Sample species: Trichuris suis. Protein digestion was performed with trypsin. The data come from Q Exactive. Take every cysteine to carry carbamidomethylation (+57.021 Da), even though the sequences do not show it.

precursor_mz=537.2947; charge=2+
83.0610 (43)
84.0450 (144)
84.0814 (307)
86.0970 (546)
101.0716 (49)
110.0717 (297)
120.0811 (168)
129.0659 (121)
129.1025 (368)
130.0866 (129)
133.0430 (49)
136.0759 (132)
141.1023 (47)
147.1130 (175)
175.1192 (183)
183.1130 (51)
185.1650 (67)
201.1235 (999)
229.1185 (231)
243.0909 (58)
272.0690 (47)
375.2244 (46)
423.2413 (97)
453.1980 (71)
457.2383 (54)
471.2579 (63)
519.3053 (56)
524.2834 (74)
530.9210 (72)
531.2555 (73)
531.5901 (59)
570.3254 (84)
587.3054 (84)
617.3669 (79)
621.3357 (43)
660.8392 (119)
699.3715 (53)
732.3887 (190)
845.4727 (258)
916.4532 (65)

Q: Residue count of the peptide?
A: 9 amino acid residues.

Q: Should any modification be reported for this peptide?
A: No, none to report.

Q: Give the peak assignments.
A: a2 at 201.12; L/I immonium at 86.10; y1-H2O at 129.10; K-NH3 immonium at 84.08; y7 at 845.47; b2 at 229.12; y6 at 732.39; y1 at 147.11; E-H2O immonium at 84.05; y1-NH3 at 130.09; y7++ at 423.24; y5 at 617.37; internal LDNK at 471.26; internal DNKV at 457.24; b6 at 699.37; y3 at 375.22

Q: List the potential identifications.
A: DILDNKVEK
How sure: high

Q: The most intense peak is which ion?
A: The ion a2 gives the peak at m/z 201.1235; it corresponds to the first 2 residues (DI), charge 1+, minus CO.

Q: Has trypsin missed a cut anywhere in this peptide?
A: 1, located after K6.